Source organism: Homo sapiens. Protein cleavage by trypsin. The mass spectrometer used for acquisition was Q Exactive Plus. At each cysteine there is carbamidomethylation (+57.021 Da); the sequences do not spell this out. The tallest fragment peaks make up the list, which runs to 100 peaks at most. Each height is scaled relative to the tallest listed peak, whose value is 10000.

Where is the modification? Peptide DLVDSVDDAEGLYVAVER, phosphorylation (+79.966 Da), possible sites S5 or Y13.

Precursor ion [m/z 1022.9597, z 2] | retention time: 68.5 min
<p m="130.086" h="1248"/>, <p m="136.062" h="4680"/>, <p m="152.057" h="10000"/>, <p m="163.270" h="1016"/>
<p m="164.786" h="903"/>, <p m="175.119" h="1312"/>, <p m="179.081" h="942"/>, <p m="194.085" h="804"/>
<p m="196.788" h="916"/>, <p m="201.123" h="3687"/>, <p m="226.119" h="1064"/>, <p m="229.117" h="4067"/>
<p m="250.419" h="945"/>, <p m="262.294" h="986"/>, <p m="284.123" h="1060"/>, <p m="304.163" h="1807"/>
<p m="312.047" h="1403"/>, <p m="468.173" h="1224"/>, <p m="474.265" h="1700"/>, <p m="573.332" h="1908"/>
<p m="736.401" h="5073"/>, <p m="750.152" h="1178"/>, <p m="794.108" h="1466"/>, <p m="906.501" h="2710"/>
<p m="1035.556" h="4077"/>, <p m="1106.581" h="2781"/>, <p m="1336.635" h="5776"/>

With the modification at S5, the peptide reads DLVDS[+79.9663]VDDAEGLYVAVER. y6 at 736.401, y9 at 1035.556 and y12 at 1336.635 can be matched with the modification on S5, but not with it on Y13.

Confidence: 0.99
Explained peaks:
- y1, 175.119
- a2, 201.123
- b2, 229.117
- y2, 304.163
- y4, 474.265
- y5, 573.332
- y6, 736.401
- y8, 906.501
- y9, 1035.556
- y10, 1106.581
- y12, 1336.635